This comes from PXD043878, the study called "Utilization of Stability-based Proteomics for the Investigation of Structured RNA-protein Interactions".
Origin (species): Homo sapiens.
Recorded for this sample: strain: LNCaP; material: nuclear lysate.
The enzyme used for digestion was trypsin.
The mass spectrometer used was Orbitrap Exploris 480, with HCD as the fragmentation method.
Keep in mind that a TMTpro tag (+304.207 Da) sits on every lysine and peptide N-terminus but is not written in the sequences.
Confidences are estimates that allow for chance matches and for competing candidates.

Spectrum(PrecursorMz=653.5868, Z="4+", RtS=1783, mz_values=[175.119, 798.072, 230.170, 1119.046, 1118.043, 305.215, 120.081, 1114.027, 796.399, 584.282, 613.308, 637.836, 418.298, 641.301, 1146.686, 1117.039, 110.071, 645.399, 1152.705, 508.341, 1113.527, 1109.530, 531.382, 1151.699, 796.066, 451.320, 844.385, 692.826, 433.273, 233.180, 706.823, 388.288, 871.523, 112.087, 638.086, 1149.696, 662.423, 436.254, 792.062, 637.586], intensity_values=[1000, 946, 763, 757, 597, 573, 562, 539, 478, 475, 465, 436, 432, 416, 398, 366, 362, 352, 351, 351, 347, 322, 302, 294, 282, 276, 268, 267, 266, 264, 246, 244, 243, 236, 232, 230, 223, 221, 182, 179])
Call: QSSSSRDDNMFQIGKM[Oxidation]R, 0.90
Modifications: oxidation on M16
Theoretical neutral mass: 2610.3140 Da
Error: +1.6 ppm
Intensity explained: 31%
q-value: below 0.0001
From protein: Activated RNA polymerase II transcriptional coactivator p15 (SUB1, P53999)
Position in protein: 54-70
Measured neutral mass: 2610.318 Da
Peak assignments: 175.119: y1 +R | 433.273: b1 +Q | 584.282: b8^2 | 641.301: b9^2 +N | 706.823: b10^2 +M | 844.385: b12^2 +FQ | 637.586: prec-CH4SO^4 | 112.087: Imm-R-NH3 | 120.081: Imm-F | 305.215: tag ion | 637.836: prec-CH4SO^4 13C | 638.086: prec-CH4SO^4 13C2